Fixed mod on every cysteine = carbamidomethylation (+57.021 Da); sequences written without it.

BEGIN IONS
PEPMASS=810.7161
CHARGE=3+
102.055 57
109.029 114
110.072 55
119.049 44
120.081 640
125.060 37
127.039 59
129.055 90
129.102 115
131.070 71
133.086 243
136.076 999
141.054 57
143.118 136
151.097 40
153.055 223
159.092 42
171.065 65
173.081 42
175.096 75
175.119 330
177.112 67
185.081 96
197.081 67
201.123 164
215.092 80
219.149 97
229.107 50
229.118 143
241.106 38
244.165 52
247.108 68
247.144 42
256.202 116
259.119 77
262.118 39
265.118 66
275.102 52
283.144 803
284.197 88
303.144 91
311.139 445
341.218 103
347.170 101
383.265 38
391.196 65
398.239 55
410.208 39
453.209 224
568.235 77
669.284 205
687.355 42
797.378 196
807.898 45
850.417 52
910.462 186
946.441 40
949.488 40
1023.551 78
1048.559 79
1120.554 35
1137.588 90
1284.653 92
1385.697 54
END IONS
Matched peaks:
imm E: 102.055
imm F: 120.081
imm Y: 136.076
y1: 175.119
internal-VE-CO: 201.123
internal-FV-CO: 219.149
internal-VE: 229.118
internal-FV: 247.144
internal-FN: 262.118
a2: 283.144
b2: 311.139
internal-NIL: 341.218
b3: 410.208
y3: 453.209
y4: 568.235
y5: 669.284
y6: 797.378
y7: 910.462
y16++: 946.441
y8: 1023.551
y9-NH3: 1120.554
y9: 1137.588
y10: 1284.653
y11: 1385.697
Top hit: YFVEYDGGNTFNILKTDYDR (prob. 99%)
PTMs: none
Formula: C111H156N26O36
Calculated mass: 2429.1176 Da
Bond coverage: 13 of 19

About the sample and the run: The sample analysed here came from Rattus norvegicus. Sample details: method: nanoLC-MS/MS, data-dependent acquisition, label-free. Digestion protease: trypsin.